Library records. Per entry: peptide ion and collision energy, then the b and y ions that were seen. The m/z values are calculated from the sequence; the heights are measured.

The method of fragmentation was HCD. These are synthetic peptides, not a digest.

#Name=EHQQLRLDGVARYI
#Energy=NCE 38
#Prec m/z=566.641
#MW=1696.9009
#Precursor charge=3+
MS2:
(716.407; 100) y12++
(652.378; 48) y11++
(678.393; 41) y6
(267.109; 38) b2
(588.348; 21) y10++
(531.806; 21) y9++
(793.420; 13) y7
(522.303; 10) y4
(906.504; 9) y8
(295.165; 8) y2
(395.167; 7) b3
(784.936; 4) y13++
(132.102; 4) y1
(621.372; 3) y5
(198.087; 3) b3++
(451.266; 2) y3
(396.709; 1) b6++

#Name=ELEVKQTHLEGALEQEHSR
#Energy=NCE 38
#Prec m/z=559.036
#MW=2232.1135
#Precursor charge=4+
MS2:
(399.210; 100) y3
(656.311; 86) y5
(528.253; 75) y4
(785.354; 73) y6
(243.134; 64) b2
(262.151; 59) y2
(1026.496; 51) y9
(175.119; 50) y1
(898.438; 35) y7
(1155.539; 30) y10
(200.109; 26) y3++
(372.177; 20) b3
(300.151; 18) y7+++
(1268.623; 10) y11
(969.475; 10) y8
(632.830; 9) b11++
(393.180; 9) y6++
(703.345; 9) y12++
(449.723; 8) y7++
(668.349; 7) b12++
(828.446; 6) b7
(634.815; 6) y11++

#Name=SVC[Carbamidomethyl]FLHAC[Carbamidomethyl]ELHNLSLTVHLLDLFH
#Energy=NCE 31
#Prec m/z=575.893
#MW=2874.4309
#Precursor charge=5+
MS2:
(156.077; 100) y1
(757.424; 39) y6
(644.340; 29) y5
(187.108; 28) b2
(447.745; 25) y7++
(303.145; 22) y2
(531.256; 15) y4
(647.861; 13) y11++
(416.229; 12) y3
(894.483; 11) y7
(761.425; 11) y13++
(711.370; 10) y18+++
(757.056; 10) y19+++
(704.403; 10) y12++
(553.639; 7) y14+++
(497.279; 6) y8++
(794.751; 6) y20+++
(993.552; 5) y8
(829.954; 4) y14++
(1094.599; 3) y9
(687.691; 2) y17+++
(547.803; 2) y9++
(591.333; 2) y15+++

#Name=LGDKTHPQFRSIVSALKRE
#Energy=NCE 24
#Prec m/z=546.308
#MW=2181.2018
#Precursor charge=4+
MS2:
(510.963; 100) y13+++
(690.380; 45) y18+++
(148.060; 33) y1
(652.341; 26) b6
(590.332; 18) y15+++
(671.373; 14) y17+++
(633.030; 10) y16+++
(493.940; 10) b13+++
(556.650; 9) y14+++
(522.951; 8) b14+++
(765.941; 7) y13++
(703.410; 7) y6
(819.442; 5) b15++
(545.341; 4) y4
(432.257; 4) y3
(326.674; 4) b6++
(171.113; 4) b2
(352.208; 3) y6++
(584.325; 3) b16+++
(515.282; 3) b5
(273.174; 3) y4++
(286.140; 2) b3
(460.918; 2) b12+++
(414.235; 2) b4

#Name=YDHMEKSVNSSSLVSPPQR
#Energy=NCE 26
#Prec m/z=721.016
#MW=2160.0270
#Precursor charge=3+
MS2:
(584.315; 100) y5
(683.383; 76) y6
(497.283; 60) y4
(739.833; 28) b13++
(883.500; 24) y8
(683.291; 17) b12++
(796.468; 17) y7
(789.367; 16) b14++
(832.883; 13) b15++
(970.532; 12) y9
(249.145; 8) y4++
(639.775; 8) b11++
(175.119; 8) y1
(676.240; 8) b5
(1057.564; 7) y10
(416.156; 6) b3
(873.446; 6) y16++
(547.197; 6) b4
(596.259; 6) b10++
(941.976; 6) y17++
(400.230; 5) y3
(552.743; 4) b9++
(929.936; 4) b17++
(1365.574; 4) b12

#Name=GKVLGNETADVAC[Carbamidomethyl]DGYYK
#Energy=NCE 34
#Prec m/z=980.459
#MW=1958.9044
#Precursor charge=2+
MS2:
(186.124; 100) b2
(285.192; 75) b3
(530.261; 73) y4
(876.356; 62) y7
(310.176; 57) y2
(805.319; 54) y6
(1562.643; 48) y14
(1262.536; 45) y11
(975.424; 41) y8
(1090.451; 37) y9
(1161.488; 35) y10
(147.113; 27) y1
(398.276; 25) b4
(1675.727; 21) y15
(1391.578; 19) y12
(698.383; 16) b7
(1505.621; 14) y13
(645.288; 14) y5
(985.495; 10) b10

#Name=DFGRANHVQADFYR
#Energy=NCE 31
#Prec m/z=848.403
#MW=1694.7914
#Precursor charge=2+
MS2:
(790.889; 100) y13++
(485.251; 53) y3
(1211.555; 28) b11
(175.119; 20) y1
(606.281; 10) b11++
(799.373; 10) y6
(898.442; 8) y7
(1220.581; 8) y10
(1096.528; 6) b10
(476.225; 6) b4
(513.249; 5) b9++
(897.433; 5) b8
(1149.544; 5) y9
(679.815; 5) b12++
(671.315; 5) y5
(548.768; 5) b10++
(798.364; 4) b7
(1035.501; 4) y8
(1521.687; 3) b13
(717.355; 3) y12++
(600.278; 3) y4
(661.305; 3) b6
(338.182; 3) y2
(761.347; 2) b13++
(1025.491; 2) b9
(1358.624; 2) b12
(263.103; 2) b2
(399.686; 1) b7++
(449.220; 1) b8++
(575.275; 1) y9++
(518.254; 1) y8++
(547.262; 1) b5
(449.725; 1) y7++
(610.794; 1) y10++
(688.845; 1) y11++

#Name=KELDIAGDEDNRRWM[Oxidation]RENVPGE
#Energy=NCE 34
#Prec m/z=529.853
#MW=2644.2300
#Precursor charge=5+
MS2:
(486.256; 100) b4
(659.294; 90) y16+++
(682.973; 67) y17+++
(148.060; 66) y1
(599.340; 45) b5
(302.135; 41) y3
(371.229; 19) b3
(520.588; 18) y12+++
(601.945; 18) y14+++
(258.145; 11) b2
(205.082; 8) y2
(640.287; 7) y15+++
(558.930; 4) y13+++
(720.668; 3) y18+++
(474.216; 2) y8++
(335.692; 1) b6++

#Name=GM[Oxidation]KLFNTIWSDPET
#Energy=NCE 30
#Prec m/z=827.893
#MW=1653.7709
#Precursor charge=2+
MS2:
(346.161; 100) y3
(461.188; 12) y4
(1309.625; 11) b11
(921.486; 10) b8
(734.299; 8) y6
(446.243; 7) b4
(593.312; 7) b5
(1107.566; 5) b9
(249.108; 5) y2
(808.402; 4) b7
(707.354; 4) b6
(333.159; 4) b3
(205.064; 3) b2
(548.220; 2) y5
(1194.598; 2) b10
(120.066; 2) y1
(847.383; 1) y7
(554.286; 1) b9++